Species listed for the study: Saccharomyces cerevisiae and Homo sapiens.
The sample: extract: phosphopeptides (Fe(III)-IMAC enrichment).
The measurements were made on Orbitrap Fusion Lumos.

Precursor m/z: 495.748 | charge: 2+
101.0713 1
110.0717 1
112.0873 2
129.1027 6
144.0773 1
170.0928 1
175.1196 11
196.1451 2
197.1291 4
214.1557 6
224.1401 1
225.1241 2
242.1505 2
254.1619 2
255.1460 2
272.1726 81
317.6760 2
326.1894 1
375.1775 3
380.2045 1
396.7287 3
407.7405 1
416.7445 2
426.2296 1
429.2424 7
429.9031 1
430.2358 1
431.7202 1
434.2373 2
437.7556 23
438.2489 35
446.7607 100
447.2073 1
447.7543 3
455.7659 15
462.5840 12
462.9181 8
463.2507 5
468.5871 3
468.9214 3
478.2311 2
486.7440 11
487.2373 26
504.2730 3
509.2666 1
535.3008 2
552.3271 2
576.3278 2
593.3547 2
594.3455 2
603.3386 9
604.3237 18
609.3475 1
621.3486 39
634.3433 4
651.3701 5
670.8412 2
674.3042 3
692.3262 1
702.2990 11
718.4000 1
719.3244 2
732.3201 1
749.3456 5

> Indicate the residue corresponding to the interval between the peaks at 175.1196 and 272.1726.
Difference 97.0530, in line with proline (P) (residue mass 97.0528).

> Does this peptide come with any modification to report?
Yes, it is modified: phosphorylation on S6.

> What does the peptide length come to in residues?
It has 8 residues.

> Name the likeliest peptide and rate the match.
QLGPRS(+79.97)PR [0.99]

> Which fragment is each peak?
y1 175.1196, y2 272.1726, y5 692.3262, y6 749.3456, y6(2+) 375.1775, y7(2+) 431.7202, b2 242.1505, b5 552.3271, b6 719.3244, y2-H2O 254.1619, y2-NH3 255.1460, y5-H3PO4 594.3455, y6-H3PO4 651.3701, y6-NH3 732.3201, y6-H3PO4(2+) 326.1894, b2-H2O 224.1401, b2-NH3 225.1241, b5-NH3 535.3008, b6-H3PO4 621.3486, b6-NH3 702.2990, b7-H3PO4 718.4000, a1 101.0713, a2 214.1557, parent-H3PO4(2+) 446.7607, parent-H2O(2+) 486.7440, parent-NH3(2+) 487.2373, R-NH3 immonium 112.0873

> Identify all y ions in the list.
y1, y2, y5, y6 and y7.

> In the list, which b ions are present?
b2, b5 and b6.